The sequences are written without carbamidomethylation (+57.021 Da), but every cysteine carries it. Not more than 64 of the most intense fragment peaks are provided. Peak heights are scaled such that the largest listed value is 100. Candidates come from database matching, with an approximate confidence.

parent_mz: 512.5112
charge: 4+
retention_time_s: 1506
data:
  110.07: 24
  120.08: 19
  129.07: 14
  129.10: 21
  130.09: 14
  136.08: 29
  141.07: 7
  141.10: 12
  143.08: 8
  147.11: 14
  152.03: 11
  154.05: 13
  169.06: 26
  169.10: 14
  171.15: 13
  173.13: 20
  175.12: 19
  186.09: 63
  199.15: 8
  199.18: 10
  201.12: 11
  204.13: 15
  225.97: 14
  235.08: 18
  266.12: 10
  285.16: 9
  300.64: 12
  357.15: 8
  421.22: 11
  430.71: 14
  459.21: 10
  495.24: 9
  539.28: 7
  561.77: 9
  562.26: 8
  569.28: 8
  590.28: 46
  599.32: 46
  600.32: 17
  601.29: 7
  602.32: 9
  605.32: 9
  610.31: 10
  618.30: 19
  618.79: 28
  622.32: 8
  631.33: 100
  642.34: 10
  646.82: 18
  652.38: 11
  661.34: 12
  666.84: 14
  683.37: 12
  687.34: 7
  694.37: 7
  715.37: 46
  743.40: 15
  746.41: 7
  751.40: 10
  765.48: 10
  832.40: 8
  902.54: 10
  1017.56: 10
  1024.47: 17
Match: GQVVSM[Oxidation]PAPM[Oxidation]DHINLHIR - 0.99
Molecular formula: C87H143N27O26S2 | Calculated monoisotopic mass: 2046.0139 Da | Mass error: +0.9 ppm | Matched intensity: 42% | Measured neutral mass: 2046.016 Da | Order not shown by the fragments: G1-Q2, S5-M6, P9-M10, N14-I17
Fragment matches: immonium H 110.07, b2-NH3 169.06, y1 175.12, b2 186.09, b3 285.16, y10 3+ 421.22, y10-CH4SO 2+ 599.32, b6 618.30, y10-H2O 2+ 622.32, y10 2+ 631.33, y5 652.38, y11 2+ 666.84, y12-CH4SO 2+ 683.37, y12 2+ 715.37, y6 765.48, y14 2+ 832.40, y7 902.54, y8 1017.56

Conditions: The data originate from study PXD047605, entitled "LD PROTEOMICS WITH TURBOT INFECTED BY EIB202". Taxon: Scophthalmus maximus. Experimental condition: material: liver lipid droplets; time: 48 hours post-injection; treatment: PBS injection (control). Digest: trypsin. Setup: Q Exactive HF, HCD.